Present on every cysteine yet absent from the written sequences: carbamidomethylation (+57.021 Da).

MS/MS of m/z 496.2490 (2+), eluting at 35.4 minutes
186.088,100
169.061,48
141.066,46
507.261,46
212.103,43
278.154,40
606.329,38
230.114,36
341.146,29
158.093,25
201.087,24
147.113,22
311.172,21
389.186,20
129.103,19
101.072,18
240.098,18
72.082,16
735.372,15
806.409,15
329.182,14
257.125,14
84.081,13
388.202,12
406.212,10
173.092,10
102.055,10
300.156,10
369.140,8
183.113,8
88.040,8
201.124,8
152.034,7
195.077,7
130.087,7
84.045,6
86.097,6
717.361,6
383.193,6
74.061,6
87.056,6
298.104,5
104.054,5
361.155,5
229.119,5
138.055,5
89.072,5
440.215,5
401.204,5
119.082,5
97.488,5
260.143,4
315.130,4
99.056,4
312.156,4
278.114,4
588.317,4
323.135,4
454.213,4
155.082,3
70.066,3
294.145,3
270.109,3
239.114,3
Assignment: ANAELSQMK 0.99
Formula: C40H70N12O15S
Mass error: +3.0 ppm
Cleavages seen: 6 of 8
Residues the ladder does not order: A1-N2, L5-S6
Peak annotations: imm. E-H2O 84.045, imm. K-NH3 84.081, imm. L/I 86.097, imm. N 87.056, imm. Q 101.072, imm. E 102.055, imm. M 104.054, y1-H2O 129.103, y1-NH3 130.087, y1 147.113, a2 158.093, b2-NH3 169.061, internal AE-CO 173.092, internal LS-H2O 183.113, b2 186.088, internal AE 201.087, internal LS 201.124, b3-H2O 239.114, b3-NH3 240.098, b3 257.125, y2-H2O 260.143, y2 278.154, internal LSQ-H2O 311.172, internal NAE 315.130, internal LSQ 329.182, b4-NH3 369.140, y3-H2O 388.202, y3-NH3 389.186, internal AELS 401.204, y3 406.212, y5-H2O 588.317, y5 606.329, y6-H2O 717.361, y6 735.372, y7 806.409

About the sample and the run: Protein digestion was performed with trypsin. Mass spectrometer Q Exactive, fragmentation HCD.